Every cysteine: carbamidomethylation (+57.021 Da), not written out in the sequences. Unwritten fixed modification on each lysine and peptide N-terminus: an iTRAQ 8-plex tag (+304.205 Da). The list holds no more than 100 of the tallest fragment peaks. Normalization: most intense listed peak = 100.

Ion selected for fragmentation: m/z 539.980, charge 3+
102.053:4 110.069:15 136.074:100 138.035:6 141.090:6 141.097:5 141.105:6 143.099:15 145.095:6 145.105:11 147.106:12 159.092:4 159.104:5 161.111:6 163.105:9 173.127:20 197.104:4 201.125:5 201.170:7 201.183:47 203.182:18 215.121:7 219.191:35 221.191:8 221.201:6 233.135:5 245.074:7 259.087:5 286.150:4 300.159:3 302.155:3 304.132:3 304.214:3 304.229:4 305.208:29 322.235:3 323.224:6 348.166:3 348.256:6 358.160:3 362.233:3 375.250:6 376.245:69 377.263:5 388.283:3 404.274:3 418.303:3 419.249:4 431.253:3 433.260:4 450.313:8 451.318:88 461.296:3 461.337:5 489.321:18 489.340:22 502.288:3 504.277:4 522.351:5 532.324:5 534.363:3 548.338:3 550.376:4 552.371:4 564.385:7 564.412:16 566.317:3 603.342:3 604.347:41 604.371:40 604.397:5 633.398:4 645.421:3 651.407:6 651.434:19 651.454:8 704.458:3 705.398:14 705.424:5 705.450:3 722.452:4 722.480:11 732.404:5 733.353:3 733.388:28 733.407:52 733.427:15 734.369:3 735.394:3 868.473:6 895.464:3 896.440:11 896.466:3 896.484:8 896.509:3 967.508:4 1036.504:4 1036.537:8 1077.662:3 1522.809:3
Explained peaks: 136.074 -> imm Y, 201.125 -> internal SL, 348.256 -> a1+, 358.160 -> internal IDE, 376.245 -> b1+, 451.318 -> y1+, 461.337 -> a2+, 489.340 -> b2+, 564.412 -> y2+, 604.371 -> b3+, 651.434 -> y3+, 704.458 -> y4-H2O+, 705.450 -> y4-NH3+, 722.480 -> y4+, 733.407 -> b4+, 868.473 -> a5+, 896.466 -> b5+, 967.508 -> b6+, 1036.537 -> b7-H2O+
Peptide matches: {"AIDEYASLK": 0.99}
Modifications: only the fixed ones
Formula: C59[13C]14H120N16[15N]2O22
Intensity explained: 42%
Bond coverage: 8 of 8
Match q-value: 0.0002
Precursor neutral mass: 1616.918 Da
Stretches of unproven order: none

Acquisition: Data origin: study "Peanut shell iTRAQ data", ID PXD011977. Source organism: Arachis hypogaea. Sample details: run type: fraction series; material: shell; extract: high-pH reversed-phase peptide fraction; itraq channels: mixed treatment conditions. Digestion of the proteins employed trypsin. What were the spectra measured on? TripleTOF 5600.